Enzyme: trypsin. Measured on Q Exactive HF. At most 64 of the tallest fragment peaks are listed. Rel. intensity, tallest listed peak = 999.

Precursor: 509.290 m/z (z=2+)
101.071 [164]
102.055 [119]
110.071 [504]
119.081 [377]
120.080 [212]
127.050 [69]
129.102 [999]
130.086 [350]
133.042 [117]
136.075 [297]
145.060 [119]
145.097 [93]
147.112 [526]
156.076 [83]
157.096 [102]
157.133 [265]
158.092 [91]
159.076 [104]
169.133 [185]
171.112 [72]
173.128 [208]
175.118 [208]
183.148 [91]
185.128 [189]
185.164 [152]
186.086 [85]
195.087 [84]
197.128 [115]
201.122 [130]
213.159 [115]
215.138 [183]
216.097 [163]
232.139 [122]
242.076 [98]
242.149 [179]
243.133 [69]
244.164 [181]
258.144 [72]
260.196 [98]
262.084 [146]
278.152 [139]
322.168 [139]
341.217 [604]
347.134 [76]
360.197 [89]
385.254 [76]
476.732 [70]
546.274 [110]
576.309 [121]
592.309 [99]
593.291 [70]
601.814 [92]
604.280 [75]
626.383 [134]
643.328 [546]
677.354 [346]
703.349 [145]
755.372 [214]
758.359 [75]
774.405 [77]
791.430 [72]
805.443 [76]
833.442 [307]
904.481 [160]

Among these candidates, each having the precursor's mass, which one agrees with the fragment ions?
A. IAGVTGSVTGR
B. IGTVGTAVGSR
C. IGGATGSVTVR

A, which is IAGVTGSVTGR. Matched b and y ions per candidate: 9 for A, 3 for B and 3 for C.

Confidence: 0.99
Fragment matches: a2 (157.133) | y1-NH3 (158.092) | y1 (175.118) | b2 (185.128) | y2 (232.139) | b3 (242.149) | int GVT (258.144) | b4 (341.217) | y6 (576.309) | y7 (677.354) | y9 (833.442) | y10 (904.481)